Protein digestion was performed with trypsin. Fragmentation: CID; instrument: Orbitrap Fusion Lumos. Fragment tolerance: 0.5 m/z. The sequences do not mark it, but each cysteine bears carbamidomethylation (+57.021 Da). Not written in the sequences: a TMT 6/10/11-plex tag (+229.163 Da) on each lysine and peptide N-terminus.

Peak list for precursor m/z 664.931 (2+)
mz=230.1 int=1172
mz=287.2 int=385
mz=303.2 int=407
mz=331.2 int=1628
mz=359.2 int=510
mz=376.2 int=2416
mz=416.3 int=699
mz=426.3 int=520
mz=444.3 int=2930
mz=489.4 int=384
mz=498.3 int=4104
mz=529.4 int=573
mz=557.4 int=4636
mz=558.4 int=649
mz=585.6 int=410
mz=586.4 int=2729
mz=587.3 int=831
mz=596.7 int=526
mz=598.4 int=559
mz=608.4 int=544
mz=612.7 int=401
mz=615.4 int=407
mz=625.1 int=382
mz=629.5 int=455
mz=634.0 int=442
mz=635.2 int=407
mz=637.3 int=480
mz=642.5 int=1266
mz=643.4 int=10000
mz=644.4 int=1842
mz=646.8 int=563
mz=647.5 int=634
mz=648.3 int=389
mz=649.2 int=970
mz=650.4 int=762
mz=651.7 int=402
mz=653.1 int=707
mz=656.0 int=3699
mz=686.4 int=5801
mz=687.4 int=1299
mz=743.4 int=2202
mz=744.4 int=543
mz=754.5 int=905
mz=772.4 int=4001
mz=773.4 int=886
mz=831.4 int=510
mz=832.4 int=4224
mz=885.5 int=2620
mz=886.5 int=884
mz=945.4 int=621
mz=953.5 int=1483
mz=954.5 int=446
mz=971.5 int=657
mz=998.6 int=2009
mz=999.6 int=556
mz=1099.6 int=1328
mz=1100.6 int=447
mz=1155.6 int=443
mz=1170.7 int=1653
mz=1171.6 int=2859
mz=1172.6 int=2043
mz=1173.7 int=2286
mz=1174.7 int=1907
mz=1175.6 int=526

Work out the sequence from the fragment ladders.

The 2+ precursor at m/z 664.931 corresponds to a neutral mass of 1327.847 Da.

y series | from C-terminus | start H2O + H+ (19.018):
y1 376.2: +357.2 = K(+229.16)
y2 489.4: +113.2 = L/I
y3 586.4: +97.0 = P
y4 643.4: +57.0 = G
y5 772.4: +129.0 = E
y6 885.5: +113.1 = L/I
y7 998.6: +113.1 = L/I
Between the last y ion and the whole peptide (MH+): 330.3 = T with the terminal +229.16

Here is the b series, read from the N-terminus and starting from a proton (1.007):
b1 331.2: +330.2 = T with the terminal +229.16
b2 444.3: +113.1 = L/I
b3 557.4: +113.1 = L/I
b4 686.4: +129.0 = E
b5 743.4: +57.0 = G
b7 953.5: +210.1 = a gap that may be L/I + P (this step gives no order)
From: last b ion; to: whole peptide (MH+ - H2O); difference: 357.3 = K(+229.16)

The matching peptide is TLLEGPLK; 1327.848 Da is its calculated mass. The mass differences alone cannot distinguish L from I.

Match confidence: confident, 99%
Fragment ions: 376.2 -> y1; 489.4 -> y2; 586.4 -> y3; 643.4 -> y4; 772.4 -> y5; 885.5 -> y6; 998.6 -> y7; 331.2 -> b1; 444.3 -> b2; 557.4 -> b3; 686.4 -> b4; 743.4 -> b5; 953.5 -> b7; 359.2 -> y1-NH3; 754.5 -> y5-H2O; 426.3 -> b2-H2O; 303.2 -> a1; 416.3 -> a2; 529.4 -> a3; 656.0 -> precursor-H2O 2+; 558.4 -> b3 M+1; 587.3 -> y3 M+1; 644.4 -> y4 M+1; 687.4 -> b4 M+1; 744.4 -> b5 M+1; 773.4 -> y5 M+1; 886.5 -> y6 M+1; 954.5 -> b7 M+1; 999.6 -> y7 M+1